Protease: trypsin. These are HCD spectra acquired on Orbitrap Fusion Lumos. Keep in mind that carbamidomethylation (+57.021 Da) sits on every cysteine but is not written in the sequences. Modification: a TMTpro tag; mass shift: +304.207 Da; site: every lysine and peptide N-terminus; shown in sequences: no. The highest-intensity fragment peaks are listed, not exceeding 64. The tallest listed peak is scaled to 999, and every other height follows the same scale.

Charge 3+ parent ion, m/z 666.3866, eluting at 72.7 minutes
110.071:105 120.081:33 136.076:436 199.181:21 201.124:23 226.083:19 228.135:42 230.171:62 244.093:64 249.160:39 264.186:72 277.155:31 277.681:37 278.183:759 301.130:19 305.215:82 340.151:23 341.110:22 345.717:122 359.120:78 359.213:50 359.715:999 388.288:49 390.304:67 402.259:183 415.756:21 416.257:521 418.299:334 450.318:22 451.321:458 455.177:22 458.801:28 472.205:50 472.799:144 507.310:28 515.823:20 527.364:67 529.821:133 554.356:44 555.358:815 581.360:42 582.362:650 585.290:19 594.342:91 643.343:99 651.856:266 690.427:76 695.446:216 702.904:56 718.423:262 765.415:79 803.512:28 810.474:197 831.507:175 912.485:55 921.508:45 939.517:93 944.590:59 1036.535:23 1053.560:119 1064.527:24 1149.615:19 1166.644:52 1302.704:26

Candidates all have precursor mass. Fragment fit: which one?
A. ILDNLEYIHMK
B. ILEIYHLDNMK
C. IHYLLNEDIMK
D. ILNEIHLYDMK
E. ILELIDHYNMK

Choose C, IHYLLNEDIMK. Compare the matched b and y ions: 3 for A, 3 for B, 20 for C, 3 for D and 3 for E.

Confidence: secure
Labelled peaks: {"immonium H": 110.071, "immonium Y": 136.076, "NE-H2O internal": 226.083, "LN internal": 228.135, "NE internal": 244.093, "YL-CO internal": 249.160, "YL internal": 277.155, "b2^2": 278.183, "HY internal": 301.130, "intact tag": 305.215, "NED-H2O internal": 341.110, "NED internal": 359.120, "b3^2": 359.715, "a1": 390.304, "b4^2": 416.257, "b1": 418.299, "y1": 451.321, "LNED internal": 472.205, "b5^2": 472.799, "a2": 527.364, "b6^2": 529.821, "b2": 555.358, "y2": 582.362, "b7^2": 594.342, "b8-NH3^2": 643.343, "b8^2": 651.856, "a3": 690.427, "y3": 695.446, "b3": 718.423, "a4": 803.512, "y4": 810.474, "b4": 831.507, "y5-H2O": 921.508, "y5": 939.517, "b5": 944.590, "y6-NH3": 1036.535, "y6": 1053.560, "y7-NH3": 1149.615, "y7": 1166.644, "b8": 1302.704}